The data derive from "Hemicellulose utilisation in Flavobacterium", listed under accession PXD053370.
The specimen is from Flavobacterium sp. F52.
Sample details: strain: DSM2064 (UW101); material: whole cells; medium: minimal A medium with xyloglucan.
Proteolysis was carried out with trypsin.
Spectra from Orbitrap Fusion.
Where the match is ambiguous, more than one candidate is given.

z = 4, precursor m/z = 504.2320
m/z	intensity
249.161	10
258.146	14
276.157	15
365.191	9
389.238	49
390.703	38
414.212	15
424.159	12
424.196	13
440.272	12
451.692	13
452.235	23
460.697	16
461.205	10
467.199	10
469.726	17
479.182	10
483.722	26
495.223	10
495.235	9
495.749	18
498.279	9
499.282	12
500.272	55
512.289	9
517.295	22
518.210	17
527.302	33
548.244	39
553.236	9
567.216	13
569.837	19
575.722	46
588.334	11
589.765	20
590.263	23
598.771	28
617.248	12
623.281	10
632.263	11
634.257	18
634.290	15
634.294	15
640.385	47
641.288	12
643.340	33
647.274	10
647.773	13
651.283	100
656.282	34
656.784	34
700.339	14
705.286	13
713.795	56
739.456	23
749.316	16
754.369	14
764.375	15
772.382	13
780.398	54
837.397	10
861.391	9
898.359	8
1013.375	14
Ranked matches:
  YLHSQAHEETDDAQIEK - 99%
Calculated monoisotopic mass: 2012.9076 Da
Precursor mass error: -4.3 ppm
Cleavages seen: 11 of 16
Ions assigned: a2 at 249.16 | y2-18 at 258.15 | y2 at 276.16 | y3 at 389.24 | b3 at 414.21 | int(HSQA) at 424.20 | b8^2 at 483.72 | y4-18 at 499.28 | y4-17 at 500.27 | y4 at 517.30 | b9^2 at 548.24 | y5 at 588.33 | b10-18^2 at 589.77 | b10-18^2 13C at 590.26 | b10^2 at 598.77 | b11-18^2 at 647.27 | b11-17^2 at 647.77 | b11^2 at 656.28 | b11^2 13C at 656.78 | b6 at 700.34 | b12-17^2 at 705.29 | b12^2 at 713.80 | b13^2 at 749.32 | b7 at 837.40
Apparently also in the isolation window: NLHDGNPIK, 2+, precursor 504.26. Ions: b3 at 365.19 | y6 at 643.34 | b6 at 651.28 | y7 at 780.40